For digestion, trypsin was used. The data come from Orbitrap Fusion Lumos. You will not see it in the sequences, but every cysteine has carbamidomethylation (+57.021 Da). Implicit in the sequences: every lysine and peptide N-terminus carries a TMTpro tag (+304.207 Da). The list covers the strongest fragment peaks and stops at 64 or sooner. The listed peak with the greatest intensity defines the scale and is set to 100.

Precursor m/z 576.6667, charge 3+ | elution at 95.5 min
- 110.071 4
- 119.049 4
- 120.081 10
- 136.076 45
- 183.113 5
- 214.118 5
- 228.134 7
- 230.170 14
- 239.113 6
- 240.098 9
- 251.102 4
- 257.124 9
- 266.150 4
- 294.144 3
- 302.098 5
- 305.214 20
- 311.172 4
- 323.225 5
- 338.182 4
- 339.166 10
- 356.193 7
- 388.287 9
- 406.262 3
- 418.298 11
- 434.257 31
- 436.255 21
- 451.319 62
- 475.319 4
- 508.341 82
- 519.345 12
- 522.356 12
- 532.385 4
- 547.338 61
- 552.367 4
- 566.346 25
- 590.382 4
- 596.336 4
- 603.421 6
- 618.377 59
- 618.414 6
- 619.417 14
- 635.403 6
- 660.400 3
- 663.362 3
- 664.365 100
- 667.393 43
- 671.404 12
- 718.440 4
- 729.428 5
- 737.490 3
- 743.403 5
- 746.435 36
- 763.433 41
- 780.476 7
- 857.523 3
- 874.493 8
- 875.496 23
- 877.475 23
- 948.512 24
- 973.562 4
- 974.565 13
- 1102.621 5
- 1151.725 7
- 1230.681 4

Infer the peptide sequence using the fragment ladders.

Precursor m/z = 576.6667, charge = 3+, neutral mass = 1726.978 Da.

y series, read from the C-terminus, starting from water plus a proton (19.018):
y1 451.319: +432.301 = K(+304.21)
y2 566.346: +115.027 = D
y3 667.393: +101.047 = T
y4 780.476: +113.083 = L/I
Remainder from the last y ion to MH+: 947.51 = unidentified residues

The b-ion series, read from the N-terminus, with a start of 1.007 (one proton):
b1 436.255: +435.248 = M with the terminal +304.21
b3 664.365: +228.110 = a gap that may be D + L/I, or E + V, or M + P (this step gives no order)
b4 763.433: +99.068 = V
b5 877.475: +114.042 = N
b6 948.512: +71.037 = A

Sequence with mass gaps: M[228.110 Da]VNALTDK. L stands for leucine or isoleucine, which have the same mass.

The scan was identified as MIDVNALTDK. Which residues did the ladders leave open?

- ID: calculated 228.111, observed 228.110
Total: 1726.978 Da calculated, 1726.978 Da from the precursor.

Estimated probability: 0.99
Assigned peaks:
ion	m/z
whole tag	305.214
b1	436.255
y1	451.319
y2	566.346
b3	664.365
y3	667.393
b4	763.433
y4	780.476
b5	877.475
b6	948.512